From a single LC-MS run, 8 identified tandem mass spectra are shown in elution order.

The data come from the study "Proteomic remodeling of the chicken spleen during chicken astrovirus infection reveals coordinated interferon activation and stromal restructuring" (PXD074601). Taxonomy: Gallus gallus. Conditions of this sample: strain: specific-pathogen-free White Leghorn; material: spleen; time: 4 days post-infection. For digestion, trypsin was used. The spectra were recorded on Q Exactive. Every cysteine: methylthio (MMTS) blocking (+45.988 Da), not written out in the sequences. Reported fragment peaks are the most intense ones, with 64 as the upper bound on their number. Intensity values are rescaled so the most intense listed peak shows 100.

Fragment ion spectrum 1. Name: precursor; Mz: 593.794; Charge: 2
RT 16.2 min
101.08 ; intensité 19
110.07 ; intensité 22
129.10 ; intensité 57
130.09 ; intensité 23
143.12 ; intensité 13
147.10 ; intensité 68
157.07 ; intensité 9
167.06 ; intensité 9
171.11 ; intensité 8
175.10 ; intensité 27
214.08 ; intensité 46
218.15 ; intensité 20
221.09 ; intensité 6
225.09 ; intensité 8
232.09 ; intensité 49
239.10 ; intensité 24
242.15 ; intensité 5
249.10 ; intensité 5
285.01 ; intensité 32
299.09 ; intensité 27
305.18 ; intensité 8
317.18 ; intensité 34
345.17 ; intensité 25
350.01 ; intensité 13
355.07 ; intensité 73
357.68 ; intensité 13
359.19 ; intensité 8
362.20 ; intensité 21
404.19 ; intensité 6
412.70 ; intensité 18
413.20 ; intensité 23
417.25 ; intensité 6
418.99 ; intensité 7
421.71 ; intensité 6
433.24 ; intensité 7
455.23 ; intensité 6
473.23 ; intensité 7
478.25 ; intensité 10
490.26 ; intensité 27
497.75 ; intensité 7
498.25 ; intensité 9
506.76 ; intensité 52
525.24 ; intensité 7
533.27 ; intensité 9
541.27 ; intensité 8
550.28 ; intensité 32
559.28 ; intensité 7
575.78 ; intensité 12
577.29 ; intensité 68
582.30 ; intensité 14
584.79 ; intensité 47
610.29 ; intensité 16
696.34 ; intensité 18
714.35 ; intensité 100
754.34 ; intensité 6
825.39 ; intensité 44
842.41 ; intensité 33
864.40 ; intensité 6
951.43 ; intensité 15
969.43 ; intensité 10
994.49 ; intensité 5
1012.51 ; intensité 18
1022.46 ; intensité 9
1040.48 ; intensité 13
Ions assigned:
- H immonium, 110.07
- y1-NH3, 130.09
- int. GL-CO, 143.12
- int. GL, 171.11
- b3-H2O, 214.08
- y2, 218.15
- b3, 232.09
- int. LQ, 242.15
- y3, 305.18
- y8(2+), 357.68
- y4, 362.20
- b9-H2O(2+), 404.19
- y9-H2O(2+), 412.70
- b9(2+), 413.20
- y9(2+), 421.71
- y5, 433.24
- b5-H2O, 455.23
- b5, 473.23
- y10(2+), 478.25
- y6, 490.26
- y11-H2O(2+), 497.75
- y11-NH3(2+), 498.25
- y11(2+), 506.76
- y12-H2O(2+), 541.27
- y12(2+), 550.28
- y7-H2O, 559.28
- y7, 577.29
- a6, 582.30
- p-H2O(2+), 584.79
- b6, 610.29
- y8-H2O, 696.34
- y8, 714.35
- b8, 754.34
- b9, 825.39
- y9, 842.41
- b10-H2O, 864.40
- b11-H2O, 951.43
- b11, 969.43
- y11, 1012.51
- b12-H2O, 1022.46
- b12, 1040.48
Assignment: SSGLQHSGAGSAK
Match confidence: 0.99
Formula: C47H79N17O19
Explained intensity: 64%
Organism: Gallus gallus

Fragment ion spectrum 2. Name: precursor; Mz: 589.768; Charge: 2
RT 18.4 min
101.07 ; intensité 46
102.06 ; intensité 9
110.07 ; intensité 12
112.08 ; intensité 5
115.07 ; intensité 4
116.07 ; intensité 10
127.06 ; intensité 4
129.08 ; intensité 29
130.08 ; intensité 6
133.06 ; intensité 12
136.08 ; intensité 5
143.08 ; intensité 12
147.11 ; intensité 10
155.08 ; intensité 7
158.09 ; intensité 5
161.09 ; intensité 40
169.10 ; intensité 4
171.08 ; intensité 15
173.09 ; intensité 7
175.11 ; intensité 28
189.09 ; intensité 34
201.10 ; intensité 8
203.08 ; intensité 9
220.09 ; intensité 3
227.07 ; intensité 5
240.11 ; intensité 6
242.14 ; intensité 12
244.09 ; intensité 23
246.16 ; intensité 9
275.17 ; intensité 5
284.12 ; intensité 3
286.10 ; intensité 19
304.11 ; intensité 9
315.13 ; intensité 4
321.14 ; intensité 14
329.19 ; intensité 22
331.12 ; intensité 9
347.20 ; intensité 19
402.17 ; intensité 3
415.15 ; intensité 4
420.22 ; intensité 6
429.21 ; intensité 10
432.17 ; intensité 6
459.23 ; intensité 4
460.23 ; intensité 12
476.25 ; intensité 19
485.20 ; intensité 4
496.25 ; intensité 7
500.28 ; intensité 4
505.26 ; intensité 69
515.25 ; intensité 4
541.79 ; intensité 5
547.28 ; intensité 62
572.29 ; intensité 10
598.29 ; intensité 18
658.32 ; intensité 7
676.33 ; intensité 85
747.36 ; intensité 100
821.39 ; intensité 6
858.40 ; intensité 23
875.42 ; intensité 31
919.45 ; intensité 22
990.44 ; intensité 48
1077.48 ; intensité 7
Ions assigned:
- Q immonium, 101.07
- y1-NH3, 158.09
- a2, 161.09
- b2-H2O, 171.08
- b2, 189.09
- int. DQ, 244.09
- b3-H2O, 286.10
- b3, 304.11
- int. DQA, 315.13
- int. SDQ, 331.12
- y3, 347.20
- b4-NH3, 415.15
- y8-H2O(2+), 429.21
- b4, 432.17
- y4, 476.25
- b5-H2O, 485.20
- y5, 547.28
- y6-H2O, 658.32
- y6, 676.33
- y7, 747.36
- y8-NH3, 858.40
- y8, 875.42
- y9, 990.44
- y10, 1077.48
Assignment: TSDQAEAETAR
Match confidence: 0.99
Formula: C45H75N15O22
Explained intensity: 59%
Organism: Gallus gallus

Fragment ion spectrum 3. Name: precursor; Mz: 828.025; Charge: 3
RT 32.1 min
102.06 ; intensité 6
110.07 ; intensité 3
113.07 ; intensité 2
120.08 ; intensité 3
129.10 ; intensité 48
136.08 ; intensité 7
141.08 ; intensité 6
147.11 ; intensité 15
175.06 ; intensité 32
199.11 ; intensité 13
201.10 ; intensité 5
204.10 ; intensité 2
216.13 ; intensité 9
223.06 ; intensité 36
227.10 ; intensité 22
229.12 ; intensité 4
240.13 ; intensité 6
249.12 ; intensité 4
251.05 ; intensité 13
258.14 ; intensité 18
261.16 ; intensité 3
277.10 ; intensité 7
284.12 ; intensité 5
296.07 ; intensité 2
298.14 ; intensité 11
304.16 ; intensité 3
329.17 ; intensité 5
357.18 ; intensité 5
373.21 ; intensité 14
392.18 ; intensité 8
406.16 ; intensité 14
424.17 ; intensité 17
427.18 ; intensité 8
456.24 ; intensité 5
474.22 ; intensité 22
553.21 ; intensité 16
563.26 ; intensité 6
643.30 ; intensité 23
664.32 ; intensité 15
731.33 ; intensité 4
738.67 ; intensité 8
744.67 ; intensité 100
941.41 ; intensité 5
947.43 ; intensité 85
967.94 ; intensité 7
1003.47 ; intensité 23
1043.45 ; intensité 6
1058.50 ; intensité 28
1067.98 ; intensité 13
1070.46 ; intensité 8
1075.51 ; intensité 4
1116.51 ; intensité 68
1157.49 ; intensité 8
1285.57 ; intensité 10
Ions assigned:
- E immonium, 102.06
- y1-H2O, 129.10
- int. SK, 216.13
- a2, 223.06
- int. PE, 227.10
- b2, 251.05
- y2-H2O, 258.14
- int. PAD, 284.12
- int. PEA, 298.14
- int. PEAE, 427.18
- y9(2+), 474.22
- y5, 563.26
- y6, 664.32
- y20(3+), 744.67
- y9, 947.43
- y17(2+), 967.94
- y18(2+), 1003.47
- y10-NH3, 1058.50
- y19(2+), 1067.98
- y10, 1075.51
- y20(2+), 1116.51
Assignment: TCPEAEQKEEESKPADTSAEEK
Match confidence: 0.90
Formula: C99H160N26O44S2
Explained intensity: 67%
Organism: Gallus gallus

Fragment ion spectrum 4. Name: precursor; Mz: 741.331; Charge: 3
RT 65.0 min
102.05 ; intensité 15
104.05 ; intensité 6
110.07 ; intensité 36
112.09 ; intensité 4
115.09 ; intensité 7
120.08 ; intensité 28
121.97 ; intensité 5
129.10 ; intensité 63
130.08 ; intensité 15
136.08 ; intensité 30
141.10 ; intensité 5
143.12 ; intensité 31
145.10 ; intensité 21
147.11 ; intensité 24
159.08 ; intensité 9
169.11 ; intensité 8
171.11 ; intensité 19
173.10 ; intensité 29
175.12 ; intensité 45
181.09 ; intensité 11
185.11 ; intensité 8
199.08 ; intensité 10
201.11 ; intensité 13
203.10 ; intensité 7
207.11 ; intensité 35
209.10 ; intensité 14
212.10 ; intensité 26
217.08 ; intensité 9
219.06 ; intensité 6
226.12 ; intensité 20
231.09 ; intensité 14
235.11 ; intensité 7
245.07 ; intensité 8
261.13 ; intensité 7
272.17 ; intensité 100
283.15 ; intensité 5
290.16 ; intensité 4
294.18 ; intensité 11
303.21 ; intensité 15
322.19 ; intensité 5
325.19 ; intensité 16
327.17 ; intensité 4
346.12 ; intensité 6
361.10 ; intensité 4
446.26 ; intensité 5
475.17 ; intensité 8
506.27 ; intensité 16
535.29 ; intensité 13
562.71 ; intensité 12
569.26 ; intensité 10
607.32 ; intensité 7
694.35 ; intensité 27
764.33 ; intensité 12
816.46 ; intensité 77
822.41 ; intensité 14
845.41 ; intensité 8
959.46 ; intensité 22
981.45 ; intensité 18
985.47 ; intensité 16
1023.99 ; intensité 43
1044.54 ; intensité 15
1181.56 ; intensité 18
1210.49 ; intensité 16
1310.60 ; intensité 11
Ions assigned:
- H immonium, 110.07
- R-NH3 immonium, 112.09
- Y immonium, 136.08
- y1, 175.12
- a2, 219.06
- b3, 361.10
- y4, 506.27
- b10(2+), 562.71
- y5, 607.32
- y6, 694.35
- y7, 822.41
- y8, 985.47
- y11-NH3, 1310.60
Assignment: CPNPQTHANDIYQSTPAYR
Match confidence: 0.90
Formula: C94H140N28O31S2
Explained intensity: 20%
Organism: Gallus gallus

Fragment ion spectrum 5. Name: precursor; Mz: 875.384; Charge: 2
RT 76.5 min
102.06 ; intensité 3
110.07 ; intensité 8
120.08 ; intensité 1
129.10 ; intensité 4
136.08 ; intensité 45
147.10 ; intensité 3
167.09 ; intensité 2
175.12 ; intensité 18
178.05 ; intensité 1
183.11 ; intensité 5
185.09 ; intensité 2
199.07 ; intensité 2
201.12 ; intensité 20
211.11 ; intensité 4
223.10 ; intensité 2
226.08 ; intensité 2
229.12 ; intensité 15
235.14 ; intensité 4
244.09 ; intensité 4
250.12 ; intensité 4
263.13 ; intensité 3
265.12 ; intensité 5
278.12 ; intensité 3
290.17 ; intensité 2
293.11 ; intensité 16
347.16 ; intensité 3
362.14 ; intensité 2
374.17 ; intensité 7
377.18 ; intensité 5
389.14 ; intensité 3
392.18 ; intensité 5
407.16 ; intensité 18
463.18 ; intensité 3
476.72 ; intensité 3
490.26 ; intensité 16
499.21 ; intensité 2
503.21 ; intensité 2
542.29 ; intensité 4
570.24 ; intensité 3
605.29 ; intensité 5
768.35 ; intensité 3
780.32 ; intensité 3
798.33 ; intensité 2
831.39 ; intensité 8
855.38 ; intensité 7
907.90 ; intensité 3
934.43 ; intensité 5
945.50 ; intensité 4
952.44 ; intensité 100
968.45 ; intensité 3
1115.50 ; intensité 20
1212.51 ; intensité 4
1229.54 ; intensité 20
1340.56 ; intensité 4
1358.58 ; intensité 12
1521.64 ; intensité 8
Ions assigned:
- a1, 102.06
- Y immonium, 136.08
- y1, 175.12
- int. PS, 185.09
- a2, 201.12
- int. EN-H2O, 226.08
- b2, 229.12
- int. EN, 244.09
- int. YE-CO, 265.12
- int. YE, 293.11
- b3-H2O, 374.17
- y3, 377.18
- int. YEN-H2O, 389.14
- b3, 392.18
- int. YEN, 407.16
- int. PSYD, 463.18
- y8(2+), 476.72
- y4, 490.26
- b4-H2O, 503.21
- y5, 605.29
- y6, 768.35
- b6-H2O, 780.32
- b6, 798.33
- y7, 855.38
- y8-H2O, 934.43
- y8, 952.44
- y9, 1115.50
- y10-NH3, 1212.51
- y10, 1229.54
- y11-H2O, 1340.56
- y11, 1358.58
- y12, 1521.64
Assignment: EVYENYPSYDLSDR
Match confidence: 0.99
Formula: C77H108N18O29
Explained intensity: 83%
Organism: Gallus gallus

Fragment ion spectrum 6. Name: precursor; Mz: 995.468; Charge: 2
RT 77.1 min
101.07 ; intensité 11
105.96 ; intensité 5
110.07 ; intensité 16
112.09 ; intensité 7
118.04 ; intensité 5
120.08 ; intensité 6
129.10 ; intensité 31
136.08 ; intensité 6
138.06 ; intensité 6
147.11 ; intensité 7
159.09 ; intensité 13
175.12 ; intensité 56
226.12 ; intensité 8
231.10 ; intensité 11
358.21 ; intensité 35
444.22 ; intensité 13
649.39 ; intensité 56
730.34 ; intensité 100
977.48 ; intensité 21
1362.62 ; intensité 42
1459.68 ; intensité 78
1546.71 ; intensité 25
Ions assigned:
- Q immonium, 101.07
- R-NH3 immonium, 112.09
- F immonium, 120.08
- W immonium, 159.09
- y1, 175.12
- int. PQ, 226.12
- b3, 444.22
- y13(2+), 730.34
- y12, 1362.62
- y13, 1459.68
- y14, 1546.71
Assignment: KWESPPQNTAGLDDFER
Match confidence: 0.90
Formula: C87H128N24O30
Explained intensity: 64%
Organism: Gallus gallus

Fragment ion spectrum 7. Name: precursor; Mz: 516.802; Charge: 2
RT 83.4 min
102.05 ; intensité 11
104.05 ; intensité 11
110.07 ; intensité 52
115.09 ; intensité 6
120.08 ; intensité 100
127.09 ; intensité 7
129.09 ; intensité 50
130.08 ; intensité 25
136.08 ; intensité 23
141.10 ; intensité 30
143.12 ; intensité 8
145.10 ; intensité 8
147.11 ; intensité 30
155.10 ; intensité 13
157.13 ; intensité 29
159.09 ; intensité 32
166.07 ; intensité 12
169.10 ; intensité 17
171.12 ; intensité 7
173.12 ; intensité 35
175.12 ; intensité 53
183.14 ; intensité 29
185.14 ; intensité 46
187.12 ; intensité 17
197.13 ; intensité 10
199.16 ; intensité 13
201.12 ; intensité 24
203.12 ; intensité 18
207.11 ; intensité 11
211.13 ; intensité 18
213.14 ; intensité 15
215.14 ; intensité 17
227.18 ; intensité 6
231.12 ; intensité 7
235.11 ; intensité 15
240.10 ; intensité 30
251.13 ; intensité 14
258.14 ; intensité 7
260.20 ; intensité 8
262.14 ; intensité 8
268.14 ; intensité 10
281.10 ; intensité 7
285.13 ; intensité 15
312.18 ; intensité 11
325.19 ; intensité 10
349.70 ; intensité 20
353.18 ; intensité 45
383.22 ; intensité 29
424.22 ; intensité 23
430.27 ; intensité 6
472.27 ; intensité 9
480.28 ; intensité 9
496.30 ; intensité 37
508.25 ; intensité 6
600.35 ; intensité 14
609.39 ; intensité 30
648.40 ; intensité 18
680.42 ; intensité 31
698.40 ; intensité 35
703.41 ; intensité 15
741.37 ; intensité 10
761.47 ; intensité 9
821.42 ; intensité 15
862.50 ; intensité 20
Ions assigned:
- H immonium, 110.07
- y1, 175.12
- b2, 240.10
- y2, 312.18
- a3, 325.19
- b3, 353.18
- y3, 383.22
- b4, 424.22
- y4, 496.30
- y5, 609.39
- y6, 680.42
Assignment: [-17.0265]-QQLALLAHR
Match confidence: 0.99
Formula: C46H77N15O12
Explained intensity: 27%
Organism: Gallus gallus

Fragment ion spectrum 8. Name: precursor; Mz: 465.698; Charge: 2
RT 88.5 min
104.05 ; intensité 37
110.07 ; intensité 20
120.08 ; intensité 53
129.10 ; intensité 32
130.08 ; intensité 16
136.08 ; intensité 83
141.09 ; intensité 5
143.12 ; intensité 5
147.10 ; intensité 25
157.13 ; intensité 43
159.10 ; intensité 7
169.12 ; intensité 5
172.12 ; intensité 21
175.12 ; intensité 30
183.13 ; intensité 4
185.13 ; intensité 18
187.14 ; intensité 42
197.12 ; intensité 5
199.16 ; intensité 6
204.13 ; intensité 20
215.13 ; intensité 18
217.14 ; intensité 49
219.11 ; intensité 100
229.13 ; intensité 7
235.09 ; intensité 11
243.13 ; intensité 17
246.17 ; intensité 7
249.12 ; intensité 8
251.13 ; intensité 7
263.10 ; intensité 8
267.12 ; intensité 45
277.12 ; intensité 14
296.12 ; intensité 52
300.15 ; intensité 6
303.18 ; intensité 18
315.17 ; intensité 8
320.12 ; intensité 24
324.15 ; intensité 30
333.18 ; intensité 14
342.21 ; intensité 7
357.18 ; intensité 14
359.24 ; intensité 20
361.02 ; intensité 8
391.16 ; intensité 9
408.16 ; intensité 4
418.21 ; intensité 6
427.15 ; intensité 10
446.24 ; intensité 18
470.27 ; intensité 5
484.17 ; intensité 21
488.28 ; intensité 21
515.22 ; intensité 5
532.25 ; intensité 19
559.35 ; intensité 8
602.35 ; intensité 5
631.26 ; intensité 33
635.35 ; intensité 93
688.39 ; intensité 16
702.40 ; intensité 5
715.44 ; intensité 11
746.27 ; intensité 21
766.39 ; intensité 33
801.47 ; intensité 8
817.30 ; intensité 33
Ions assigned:
- M immonium, 104.05
- F immonium, 120.08
- b2, 185.13
- b3, 300.15
- y3, 427.15
- y4, 484.17
- y6, 746.27
- y7, 817.30
Assignment: IADFGMCK
Match confidence: 0.90
Formula: C39H63N9O11S3
Explained intensity: 15%
Apparently also in the isolation window: YMFELAR (2+), giving y1 175.12, y3 359.24, y4 488.28, y5 635.35, y6 766.39